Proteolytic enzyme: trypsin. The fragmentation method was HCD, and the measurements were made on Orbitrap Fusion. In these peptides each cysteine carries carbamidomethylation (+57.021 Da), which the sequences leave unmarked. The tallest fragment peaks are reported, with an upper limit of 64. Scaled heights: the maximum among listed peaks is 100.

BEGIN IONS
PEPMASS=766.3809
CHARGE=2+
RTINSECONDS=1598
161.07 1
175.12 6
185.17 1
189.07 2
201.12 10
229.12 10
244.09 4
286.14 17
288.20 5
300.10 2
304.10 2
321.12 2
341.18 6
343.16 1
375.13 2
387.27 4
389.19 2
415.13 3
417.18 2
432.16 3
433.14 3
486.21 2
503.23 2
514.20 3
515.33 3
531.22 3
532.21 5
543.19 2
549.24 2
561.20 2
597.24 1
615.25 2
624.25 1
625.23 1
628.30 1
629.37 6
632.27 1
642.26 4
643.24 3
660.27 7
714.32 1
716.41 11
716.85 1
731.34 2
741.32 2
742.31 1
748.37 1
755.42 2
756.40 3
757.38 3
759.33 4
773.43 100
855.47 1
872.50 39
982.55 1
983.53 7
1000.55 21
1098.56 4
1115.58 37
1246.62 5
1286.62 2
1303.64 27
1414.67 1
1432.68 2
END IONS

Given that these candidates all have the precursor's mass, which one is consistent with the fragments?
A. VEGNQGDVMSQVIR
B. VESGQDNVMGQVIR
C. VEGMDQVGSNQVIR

Answer: C, VEGMDQVGSNQVIR.

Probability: 0.99
Fragment matches: 175.12 y1, 288.20 y2, 387.27 y3, 515.33 y4, 629.37 y5, 716.41 y6, 773.43 y7, 872.50 y8, 1000.55 y9, 1115.58 y10, 1246.62 y11, 1303.64 y12, 1432.68 y13, 716.85 y13++, 229.12 b2, 286.14 b3, 417.18 b4, 532.21 b5, 660.27 b6, 759.33 b7, 755.42 y7-H2O, 756.40 y7-NH3, 855.47 y8-NH3, 982.55 y9-H2O, 983.53 y9-NH3, 1098.56 y10-NH3, 1286.62 y12-NH3, 1414.67 y13-H2O, 514.20 b5-H2O, 642.26 b6-H2O, 643.24 b6-NH3, 741.32 b7-H2O, 742.31 b7-NH3, 201.12 a2, 389.19 a4, 632.27 a6, 731.34 a7, 757.38 prec-H2O++, 161.07 internal-GM-CO, 189.07 internal-GM, 244.09 internal-DQ, 304.10 internal-GMD, 343.16 internal-DQV, 375.13 internal-MDQ, 432.16 internal-GMDQ, 433.14 internal-EGMD